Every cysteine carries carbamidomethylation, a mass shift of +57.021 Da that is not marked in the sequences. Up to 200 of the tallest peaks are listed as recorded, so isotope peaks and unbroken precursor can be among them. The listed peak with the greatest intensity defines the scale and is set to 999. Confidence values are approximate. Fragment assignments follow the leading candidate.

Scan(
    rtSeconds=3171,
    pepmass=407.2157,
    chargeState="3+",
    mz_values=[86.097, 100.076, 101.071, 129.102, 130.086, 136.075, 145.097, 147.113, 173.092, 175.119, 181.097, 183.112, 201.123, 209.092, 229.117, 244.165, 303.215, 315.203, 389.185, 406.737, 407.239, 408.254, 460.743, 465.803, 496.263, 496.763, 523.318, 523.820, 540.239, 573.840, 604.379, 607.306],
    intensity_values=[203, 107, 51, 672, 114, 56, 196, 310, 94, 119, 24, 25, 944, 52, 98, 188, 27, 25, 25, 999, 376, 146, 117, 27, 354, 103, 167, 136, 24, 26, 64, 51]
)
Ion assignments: 86.097 (imm L/I), 101.071 (imm Q), 129.102 (y1-H2O), 130.086 (y1-NH3), 136.075 (imm Y), 147.113 (y1), 201.123 (a2), 229.117 (b2), 244.165 (y2), 315.203 (y3), 460.743 (y8²⁺), 496.263 (y9²⁺), 496.763 (y9²⁺ M+1), 607.306 (y5)
Matches: {"DLAGQKYEAPK": "99%"}
Molecular formula: C54H86N14O18 | Monoisotopic mass: 1218.6245 Da | Precursor mass error: +0.7 ppm | Matched intensity: 56% | Backbone bonds with an ion: 6 of 10 | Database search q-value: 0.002 | Species: Pseudomonas putida | Neutral mass: 1218.625 Da | Order taken from the database: D1-L2, G4-K6, Y7-E8

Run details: Sample from Pseudomonas putida KT2440. Sample conditions: strain: PaW85 (KT2440 isogenic); material: whole cells; genotype: rluA deletion; medium: M9 glucose + casamino acids; time: mid-log phase. The peptides come from proteins digested with trypsin. The instrument was LTQ Orbitrap XL.